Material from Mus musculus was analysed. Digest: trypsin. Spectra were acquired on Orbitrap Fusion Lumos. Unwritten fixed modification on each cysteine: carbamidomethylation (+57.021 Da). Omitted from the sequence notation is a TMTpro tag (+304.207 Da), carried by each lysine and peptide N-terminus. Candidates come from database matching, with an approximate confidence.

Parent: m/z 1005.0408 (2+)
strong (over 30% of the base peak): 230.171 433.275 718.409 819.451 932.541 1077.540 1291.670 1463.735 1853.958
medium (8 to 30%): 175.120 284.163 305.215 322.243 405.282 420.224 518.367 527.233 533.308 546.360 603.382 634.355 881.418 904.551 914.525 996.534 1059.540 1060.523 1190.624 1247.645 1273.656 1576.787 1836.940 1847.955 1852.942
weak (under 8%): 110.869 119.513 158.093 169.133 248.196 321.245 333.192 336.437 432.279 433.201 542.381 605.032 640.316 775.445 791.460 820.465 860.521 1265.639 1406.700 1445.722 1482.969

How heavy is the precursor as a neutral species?
Neutral mass = 2 × (m/z − 1.00728) = 2008.067 Da.

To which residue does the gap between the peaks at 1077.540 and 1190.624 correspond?
Gap: 113.084 | Match: leucine or isoleucine (L/I) | Residue mass: 113.084

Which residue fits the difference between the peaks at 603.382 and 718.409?
The residue mass of aspartate (D) is 115.027, which matches the gap of 115.027.

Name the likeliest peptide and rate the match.
QIGDTLPVSCTISASR (prob. 0.99)

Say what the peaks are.
175.120: y1
333.192: y3
420.224: y4
533.308: y5
634.355: y6
881.418: y8
1077.540: y10
1190.624: y11
1291.670: y12
1406.700: y13
1463.735: y14
433.275: b1
546.360: b2
603.382: b3
718.409: b4
819.451: b5
932.541: b6
158.093: y1-NH3
1059.540: y10-H2O
1060.523: y10-NH3
1273.656: y12-H2O
1445.722: y14-H2O
914.525: b6-H2O
405.282: a1
518.367: a2
791.460: a5
904.551: a6
996.534: prec-NH3^2
284.163: int PVS
305.215: intact tag

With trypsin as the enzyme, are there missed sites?
None present.

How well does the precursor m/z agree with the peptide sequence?
Error in ppm: +4.3 (calculated m/z 1005.0365).

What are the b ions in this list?
b1, b2, b3, b4, b5 and b6.